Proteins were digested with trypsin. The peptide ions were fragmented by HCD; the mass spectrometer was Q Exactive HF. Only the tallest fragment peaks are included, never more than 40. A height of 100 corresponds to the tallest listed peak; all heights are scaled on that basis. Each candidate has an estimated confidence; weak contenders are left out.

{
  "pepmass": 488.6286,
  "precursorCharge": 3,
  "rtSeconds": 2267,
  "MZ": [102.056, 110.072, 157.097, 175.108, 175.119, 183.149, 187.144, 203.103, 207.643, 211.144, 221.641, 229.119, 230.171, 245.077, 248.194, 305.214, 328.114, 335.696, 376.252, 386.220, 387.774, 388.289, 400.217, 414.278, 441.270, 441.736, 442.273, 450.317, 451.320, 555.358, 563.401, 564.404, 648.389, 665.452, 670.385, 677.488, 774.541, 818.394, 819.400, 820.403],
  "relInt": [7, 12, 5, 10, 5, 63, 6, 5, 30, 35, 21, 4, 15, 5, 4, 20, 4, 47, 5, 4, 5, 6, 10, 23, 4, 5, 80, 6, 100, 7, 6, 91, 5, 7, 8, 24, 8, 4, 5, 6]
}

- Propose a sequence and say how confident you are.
  (tmtpro)-HIDETLK(tmtpro)
Assignment confidence: 99%

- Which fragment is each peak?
  451.320 (y1 +K(tmtpro)) | 564.404 (y2 +L) | 665.452 (y3 +T) | 442.273 (b1 +(tmtpro)-H) | 221.641 (b1²⁺) | 555.358 (b2 +I) | 670.385 (b3 +D) | 335.696 (b3²⁺) | 400.217 (b4²⁺ +E) | 441.736 (b5-H2O²⁺) | 414.278 (a1) | 229.119 (ID internal) | 245.077 (DE internal) | 102.056 (imm. E) | 110.072 (imm. H) | 305.214 (tag ion)

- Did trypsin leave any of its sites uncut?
  No, none.

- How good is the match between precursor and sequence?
  That is an error of -0.1 ppm, since the calculated m/z is 488.6286.

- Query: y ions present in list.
  y1, y2 and y3.

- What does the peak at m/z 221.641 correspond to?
  Assignment for m/z 221.641: b1²⁺, i.e. the first residue (H), charge 2+.